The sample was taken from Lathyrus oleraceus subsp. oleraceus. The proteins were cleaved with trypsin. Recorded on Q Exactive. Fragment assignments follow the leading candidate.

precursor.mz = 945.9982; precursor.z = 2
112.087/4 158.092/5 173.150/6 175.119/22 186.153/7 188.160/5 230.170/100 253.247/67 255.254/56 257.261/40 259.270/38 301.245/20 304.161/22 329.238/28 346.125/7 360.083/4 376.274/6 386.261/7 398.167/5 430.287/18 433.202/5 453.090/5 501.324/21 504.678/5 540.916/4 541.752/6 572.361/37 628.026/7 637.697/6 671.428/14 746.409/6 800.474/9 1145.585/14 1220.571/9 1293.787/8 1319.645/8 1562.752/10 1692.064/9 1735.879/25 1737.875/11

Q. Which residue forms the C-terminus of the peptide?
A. Arginine, symbol R.

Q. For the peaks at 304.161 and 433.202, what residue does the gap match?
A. Here the gap is 129.041, a match for glutamate (E) with its residue mass of 129.043.

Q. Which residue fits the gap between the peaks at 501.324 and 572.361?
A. Difference 71.037, in line with alanine (A) (residue mass 71.037).

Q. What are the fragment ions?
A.
175.119: y1
304.161: y2
433.202: y3
746.409: y6
1220.571: y10
1319.645: y11
1562.752: y14
329.238: b1
430.287: b2
501.324: b3
572.361: b4
671.428: b5
800.474: b6
1145.585: b9
158.092: y1-NH3
301.245: a1
346.125: internal-ESE
112.087: R-NH3 immonium
230.170: whole tag

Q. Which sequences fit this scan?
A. [TMT6plex]-VTAAVESEELTVEER (confidence 99%)

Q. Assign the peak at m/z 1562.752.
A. That peak, m/z 1562.752, is y14: the last 14 residues (TAAVESEELTVEER), charge 1+.

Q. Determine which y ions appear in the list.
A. y1, y2, y3, y6, y10, y11 and y14.

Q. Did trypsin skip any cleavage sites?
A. No missed cleavages.

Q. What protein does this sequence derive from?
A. 14-3-3 domain-containing protein (KIW84_022222, A0A9D5B9N7, Pisum sativum), residues 73 to 87; number of other genes with the same peptide: 1.